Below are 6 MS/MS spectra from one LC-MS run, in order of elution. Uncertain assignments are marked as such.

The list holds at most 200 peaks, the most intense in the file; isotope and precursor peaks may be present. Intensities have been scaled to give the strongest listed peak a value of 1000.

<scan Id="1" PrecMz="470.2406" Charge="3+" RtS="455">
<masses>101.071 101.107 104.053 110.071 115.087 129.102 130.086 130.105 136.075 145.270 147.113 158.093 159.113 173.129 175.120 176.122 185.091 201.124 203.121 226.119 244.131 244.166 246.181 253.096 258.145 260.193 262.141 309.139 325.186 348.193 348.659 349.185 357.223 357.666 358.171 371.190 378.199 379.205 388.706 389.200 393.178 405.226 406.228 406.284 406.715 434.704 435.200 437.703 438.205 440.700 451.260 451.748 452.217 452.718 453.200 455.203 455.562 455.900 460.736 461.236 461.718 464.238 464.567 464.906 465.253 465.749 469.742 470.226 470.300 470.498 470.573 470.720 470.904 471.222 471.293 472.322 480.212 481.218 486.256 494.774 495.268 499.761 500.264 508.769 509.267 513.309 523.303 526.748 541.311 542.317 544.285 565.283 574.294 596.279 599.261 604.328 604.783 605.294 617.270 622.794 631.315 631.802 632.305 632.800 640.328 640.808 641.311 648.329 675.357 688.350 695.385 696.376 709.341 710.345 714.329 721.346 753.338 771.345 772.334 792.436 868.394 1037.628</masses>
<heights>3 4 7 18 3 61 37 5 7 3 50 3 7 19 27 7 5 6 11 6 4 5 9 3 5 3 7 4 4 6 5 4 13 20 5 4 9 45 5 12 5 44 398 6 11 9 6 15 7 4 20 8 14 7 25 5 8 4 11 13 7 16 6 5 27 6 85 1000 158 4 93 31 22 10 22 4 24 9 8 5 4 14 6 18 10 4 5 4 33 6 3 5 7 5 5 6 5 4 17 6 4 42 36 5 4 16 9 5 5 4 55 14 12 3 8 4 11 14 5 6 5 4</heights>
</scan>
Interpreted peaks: no ion series assigned
Likeliest peptide: none found

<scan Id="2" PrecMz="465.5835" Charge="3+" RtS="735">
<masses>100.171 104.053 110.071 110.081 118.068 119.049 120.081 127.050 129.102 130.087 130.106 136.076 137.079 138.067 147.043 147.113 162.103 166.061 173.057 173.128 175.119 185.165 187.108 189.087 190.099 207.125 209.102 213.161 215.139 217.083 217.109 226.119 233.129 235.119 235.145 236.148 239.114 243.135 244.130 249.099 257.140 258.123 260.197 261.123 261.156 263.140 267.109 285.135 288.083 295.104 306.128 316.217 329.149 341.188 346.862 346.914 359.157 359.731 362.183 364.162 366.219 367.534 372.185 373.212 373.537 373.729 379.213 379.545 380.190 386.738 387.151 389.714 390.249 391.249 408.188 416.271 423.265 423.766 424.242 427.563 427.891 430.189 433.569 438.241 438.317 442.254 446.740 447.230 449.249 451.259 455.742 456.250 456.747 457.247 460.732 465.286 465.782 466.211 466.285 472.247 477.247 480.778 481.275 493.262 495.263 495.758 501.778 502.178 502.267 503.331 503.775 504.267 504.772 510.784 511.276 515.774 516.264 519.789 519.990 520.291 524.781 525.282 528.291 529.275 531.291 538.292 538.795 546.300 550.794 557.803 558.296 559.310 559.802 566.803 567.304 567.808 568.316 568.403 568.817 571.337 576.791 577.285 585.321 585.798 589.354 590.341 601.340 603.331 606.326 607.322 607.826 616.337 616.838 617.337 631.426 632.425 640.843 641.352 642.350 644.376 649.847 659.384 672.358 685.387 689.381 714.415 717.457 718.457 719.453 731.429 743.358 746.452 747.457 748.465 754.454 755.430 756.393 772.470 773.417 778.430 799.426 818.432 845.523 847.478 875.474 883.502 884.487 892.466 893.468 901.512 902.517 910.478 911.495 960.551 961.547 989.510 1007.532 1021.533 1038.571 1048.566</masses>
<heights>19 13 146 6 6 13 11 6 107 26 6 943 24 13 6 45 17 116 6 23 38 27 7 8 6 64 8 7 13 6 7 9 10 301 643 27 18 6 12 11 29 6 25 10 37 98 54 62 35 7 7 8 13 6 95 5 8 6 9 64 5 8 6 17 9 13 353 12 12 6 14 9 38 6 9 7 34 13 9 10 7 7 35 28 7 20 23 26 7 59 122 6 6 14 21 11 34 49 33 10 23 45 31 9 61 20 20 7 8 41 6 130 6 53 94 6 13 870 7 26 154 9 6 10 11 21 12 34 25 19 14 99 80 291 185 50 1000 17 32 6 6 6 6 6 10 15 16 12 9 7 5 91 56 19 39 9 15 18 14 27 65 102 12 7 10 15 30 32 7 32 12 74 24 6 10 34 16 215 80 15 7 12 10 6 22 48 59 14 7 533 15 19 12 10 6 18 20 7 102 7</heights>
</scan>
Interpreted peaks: no ion series assigned
Likeliest peptide: unidentified

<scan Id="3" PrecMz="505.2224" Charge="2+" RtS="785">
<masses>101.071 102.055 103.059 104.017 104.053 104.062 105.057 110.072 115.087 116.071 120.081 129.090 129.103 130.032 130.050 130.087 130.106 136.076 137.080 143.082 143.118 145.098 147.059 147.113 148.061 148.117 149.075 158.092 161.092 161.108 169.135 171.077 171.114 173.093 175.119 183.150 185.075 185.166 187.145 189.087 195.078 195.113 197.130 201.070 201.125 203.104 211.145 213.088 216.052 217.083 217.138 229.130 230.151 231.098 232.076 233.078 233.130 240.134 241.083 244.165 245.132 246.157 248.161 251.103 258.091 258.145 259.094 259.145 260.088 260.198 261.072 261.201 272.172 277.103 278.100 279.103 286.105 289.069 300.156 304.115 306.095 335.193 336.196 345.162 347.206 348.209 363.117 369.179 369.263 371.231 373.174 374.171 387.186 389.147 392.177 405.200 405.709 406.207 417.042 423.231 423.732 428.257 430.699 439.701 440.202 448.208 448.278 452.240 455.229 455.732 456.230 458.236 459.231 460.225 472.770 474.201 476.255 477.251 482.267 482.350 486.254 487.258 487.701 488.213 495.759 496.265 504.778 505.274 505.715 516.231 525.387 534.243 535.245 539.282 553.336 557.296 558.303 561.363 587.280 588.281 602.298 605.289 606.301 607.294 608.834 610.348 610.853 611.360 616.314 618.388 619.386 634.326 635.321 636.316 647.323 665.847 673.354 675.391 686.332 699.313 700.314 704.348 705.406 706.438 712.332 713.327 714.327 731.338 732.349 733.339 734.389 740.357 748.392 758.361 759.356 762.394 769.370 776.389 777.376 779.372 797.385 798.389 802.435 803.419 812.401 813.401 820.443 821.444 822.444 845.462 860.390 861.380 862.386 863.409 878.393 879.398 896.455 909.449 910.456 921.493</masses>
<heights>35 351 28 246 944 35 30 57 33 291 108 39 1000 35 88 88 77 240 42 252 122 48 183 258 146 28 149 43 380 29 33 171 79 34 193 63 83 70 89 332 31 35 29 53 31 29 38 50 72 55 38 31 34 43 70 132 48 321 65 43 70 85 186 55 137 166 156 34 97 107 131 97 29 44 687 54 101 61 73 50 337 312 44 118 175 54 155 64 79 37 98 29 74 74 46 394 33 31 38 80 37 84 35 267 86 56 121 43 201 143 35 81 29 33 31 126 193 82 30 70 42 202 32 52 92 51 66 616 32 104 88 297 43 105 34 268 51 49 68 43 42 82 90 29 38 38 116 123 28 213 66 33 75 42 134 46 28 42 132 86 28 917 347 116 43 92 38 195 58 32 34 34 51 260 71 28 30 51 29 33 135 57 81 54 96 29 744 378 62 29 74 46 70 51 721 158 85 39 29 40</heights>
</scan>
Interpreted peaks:
- 102.055: E immonium
- 103.059: E immonium iso1
- 104.053: M immonium
- 105.057: M immonium iso1
- 145.098: a2
- 158.092: y1-NH3
- 173.093: b2
- 175.119: y1
- 229.130: y2-NH3
- 246.157: y2
- 347.206: y3
- 348.209: y3 iso1
- 458.236: y4-H2O
- 476.255: y4
Likeliest peptide: TADMDETAR
Match confidence: possible

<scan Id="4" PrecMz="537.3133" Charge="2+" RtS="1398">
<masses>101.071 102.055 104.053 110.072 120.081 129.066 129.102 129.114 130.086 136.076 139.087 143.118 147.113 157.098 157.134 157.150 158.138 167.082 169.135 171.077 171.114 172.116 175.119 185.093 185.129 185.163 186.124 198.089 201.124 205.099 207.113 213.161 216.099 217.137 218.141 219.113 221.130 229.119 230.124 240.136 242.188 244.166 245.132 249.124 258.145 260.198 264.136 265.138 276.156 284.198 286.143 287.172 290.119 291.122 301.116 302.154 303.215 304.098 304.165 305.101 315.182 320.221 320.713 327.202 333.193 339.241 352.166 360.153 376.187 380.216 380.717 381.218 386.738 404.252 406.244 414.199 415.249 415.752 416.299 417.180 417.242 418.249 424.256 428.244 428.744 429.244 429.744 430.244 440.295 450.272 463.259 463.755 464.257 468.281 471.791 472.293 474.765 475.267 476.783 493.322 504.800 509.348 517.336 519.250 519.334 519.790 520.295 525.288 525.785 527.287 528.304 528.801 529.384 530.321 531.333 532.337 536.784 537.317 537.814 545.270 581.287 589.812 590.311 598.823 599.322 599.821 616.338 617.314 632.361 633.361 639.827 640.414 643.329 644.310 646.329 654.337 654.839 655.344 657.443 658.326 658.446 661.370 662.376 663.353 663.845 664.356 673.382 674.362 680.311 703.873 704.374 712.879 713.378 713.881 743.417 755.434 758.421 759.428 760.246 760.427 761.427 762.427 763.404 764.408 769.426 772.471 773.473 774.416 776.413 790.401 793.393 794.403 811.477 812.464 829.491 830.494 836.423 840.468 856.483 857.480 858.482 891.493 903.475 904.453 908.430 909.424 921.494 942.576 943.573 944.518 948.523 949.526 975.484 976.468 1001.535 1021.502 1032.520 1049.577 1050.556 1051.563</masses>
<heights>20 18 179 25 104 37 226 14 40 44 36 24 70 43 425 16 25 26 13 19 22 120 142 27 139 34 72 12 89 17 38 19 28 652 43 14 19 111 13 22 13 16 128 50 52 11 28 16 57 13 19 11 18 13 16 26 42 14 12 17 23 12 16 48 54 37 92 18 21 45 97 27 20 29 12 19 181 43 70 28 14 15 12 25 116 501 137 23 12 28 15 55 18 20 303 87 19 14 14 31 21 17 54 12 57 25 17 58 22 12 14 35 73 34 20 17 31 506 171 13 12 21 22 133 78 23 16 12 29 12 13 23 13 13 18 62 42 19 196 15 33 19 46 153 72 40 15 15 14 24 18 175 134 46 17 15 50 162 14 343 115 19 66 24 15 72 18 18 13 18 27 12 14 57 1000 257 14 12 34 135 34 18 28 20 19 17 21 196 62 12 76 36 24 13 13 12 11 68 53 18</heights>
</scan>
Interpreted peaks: no ion series assigned
Likeliest peptide: no peptide assigned
Some peaks fit a peptide that may have been co-isolated: AIVEFTGKMDLKEK (3+), giving y1 147.113, b2 185.129, y2 276.156, b3 284.198, y3 404.252, y4 517.336, y5 632.361, y6 763.404, y7 891.493, y8 948.523

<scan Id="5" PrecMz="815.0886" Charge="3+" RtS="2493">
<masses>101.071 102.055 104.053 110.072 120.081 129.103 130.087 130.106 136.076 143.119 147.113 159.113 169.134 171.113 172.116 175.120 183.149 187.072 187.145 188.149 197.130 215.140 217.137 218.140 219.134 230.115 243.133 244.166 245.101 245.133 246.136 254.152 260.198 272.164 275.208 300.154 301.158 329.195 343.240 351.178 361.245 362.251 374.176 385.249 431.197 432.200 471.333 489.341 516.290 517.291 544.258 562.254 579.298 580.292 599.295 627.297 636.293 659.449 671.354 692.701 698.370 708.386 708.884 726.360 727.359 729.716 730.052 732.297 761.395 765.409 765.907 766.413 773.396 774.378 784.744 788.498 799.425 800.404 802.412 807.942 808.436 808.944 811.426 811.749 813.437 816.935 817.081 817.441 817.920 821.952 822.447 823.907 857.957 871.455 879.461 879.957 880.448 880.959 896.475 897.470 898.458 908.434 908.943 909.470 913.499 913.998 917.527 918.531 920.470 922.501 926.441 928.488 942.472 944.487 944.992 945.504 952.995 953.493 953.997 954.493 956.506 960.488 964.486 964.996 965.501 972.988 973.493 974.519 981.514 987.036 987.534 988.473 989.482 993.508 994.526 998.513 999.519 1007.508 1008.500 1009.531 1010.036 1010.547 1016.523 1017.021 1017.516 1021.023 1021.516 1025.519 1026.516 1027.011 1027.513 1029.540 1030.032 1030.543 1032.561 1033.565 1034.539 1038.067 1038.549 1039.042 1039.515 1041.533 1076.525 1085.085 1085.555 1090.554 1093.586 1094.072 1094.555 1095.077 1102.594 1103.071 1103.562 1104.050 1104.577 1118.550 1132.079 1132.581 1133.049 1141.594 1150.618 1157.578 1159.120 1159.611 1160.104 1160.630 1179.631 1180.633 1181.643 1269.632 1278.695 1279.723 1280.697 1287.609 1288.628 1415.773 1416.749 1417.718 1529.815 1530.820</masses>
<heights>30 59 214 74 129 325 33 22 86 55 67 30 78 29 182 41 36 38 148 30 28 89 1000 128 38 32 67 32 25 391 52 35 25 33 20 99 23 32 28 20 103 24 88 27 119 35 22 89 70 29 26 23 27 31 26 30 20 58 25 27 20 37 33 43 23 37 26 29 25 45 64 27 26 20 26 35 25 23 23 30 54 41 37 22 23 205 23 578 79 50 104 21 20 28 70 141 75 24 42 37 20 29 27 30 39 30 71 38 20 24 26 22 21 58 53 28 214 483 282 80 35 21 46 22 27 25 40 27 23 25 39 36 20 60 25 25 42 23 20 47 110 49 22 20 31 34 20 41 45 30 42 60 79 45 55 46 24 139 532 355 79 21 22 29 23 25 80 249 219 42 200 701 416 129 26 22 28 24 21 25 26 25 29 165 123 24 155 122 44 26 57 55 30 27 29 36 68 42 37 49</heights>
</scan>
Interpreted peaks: no ion series assigned
Likeliest peptide: unassigned

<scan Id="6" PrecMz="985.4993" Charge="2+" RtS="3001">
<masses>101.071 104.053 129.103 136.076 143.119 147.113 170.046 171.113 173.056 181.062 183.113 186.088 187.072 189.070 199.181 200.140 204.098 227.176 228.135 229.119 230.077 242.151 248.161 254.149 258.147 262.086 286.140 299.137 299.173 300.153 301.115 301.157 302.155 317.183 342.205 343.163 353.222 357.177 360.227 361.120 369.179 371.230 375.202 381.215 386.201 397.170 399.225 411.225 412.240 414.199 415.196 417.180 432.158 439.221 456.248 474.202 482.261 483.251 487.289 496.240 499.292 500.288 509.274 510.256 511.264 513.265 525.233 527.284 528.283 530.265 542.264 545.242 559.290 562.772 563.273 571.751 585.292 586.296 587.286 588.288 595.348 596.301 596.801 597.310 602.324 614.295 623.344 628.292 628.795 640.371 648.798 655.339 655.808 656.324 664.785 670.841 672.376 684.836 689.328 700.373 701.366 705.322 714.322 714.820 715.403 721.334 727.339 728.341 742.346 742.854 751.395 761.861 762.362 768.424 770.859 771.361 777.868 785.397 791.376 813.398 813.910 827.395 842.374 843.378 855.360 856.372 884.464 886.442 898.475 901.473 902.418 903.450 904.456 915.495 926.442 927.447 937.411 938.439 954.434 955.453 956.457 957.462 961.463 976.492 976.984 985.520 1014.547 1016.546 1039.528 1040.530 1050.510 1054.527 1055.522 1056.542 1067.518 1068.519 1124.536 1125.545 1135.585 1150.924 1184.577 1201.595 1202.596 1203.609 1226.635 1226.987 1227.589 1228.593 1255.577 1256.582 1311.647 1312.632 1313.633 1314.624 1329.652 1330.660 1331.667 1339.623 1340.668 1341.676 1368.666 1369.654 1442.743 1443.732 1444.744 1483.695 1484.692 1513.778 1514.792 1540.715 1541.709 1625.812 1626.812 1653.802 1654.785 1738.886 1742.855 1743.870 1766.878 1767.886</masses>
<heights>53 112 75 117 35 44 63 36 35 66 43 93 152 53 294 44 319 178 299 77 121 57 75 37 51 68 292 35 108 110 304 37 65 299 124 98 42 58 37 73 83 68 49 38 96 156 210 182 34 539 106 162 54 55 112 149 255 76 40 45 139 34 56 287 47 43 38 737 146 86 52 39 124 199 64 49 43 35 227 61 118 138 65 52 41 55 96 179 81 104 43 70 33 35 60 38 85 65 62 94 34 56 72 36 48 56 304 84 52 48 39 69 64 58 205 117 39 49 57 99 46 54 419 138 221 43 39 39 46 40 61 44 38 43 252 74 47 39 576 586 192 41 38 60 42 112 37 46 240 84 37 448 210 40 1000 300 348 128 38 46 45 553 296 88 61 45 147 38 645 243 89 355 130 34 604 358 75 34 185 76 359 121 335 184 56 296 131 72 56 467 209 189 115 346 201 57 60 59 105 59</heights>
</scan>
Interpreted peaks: no ion series assigned
Likeliest peptide: unassigned
Some peaks fit a peptide that may have been co-isolated: IIDNAIQFVIDMNAYTK (2+), giving y1 147.113, b2 227.176, y2 248.161, b3 342.205, y3 411.225, b4 456.248, y4 482.261, b5 527.284, y5 596.301, b6 640.371, b7 768.424, y7 842.374, b8 915.495, y8 955.453, y9 1054.527, y10 1201.595, y11 1329.652, y12 1442.743, y13 1513.778

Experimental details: Species listed for the study: Nitratidesulfovibrio vulgaris str. Hildenborough and Methanococcus maripaludis S2. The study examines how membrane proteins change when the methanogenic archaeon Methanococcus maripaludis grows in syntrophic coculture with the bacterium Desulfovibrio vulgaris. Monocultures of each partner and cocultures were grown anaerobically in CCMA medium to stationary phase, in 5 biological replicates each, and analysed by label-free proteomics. Protease used: trypsin. Spectra were acquired by HCD fragmentation; the instrument was Orbitrap Exploris 480.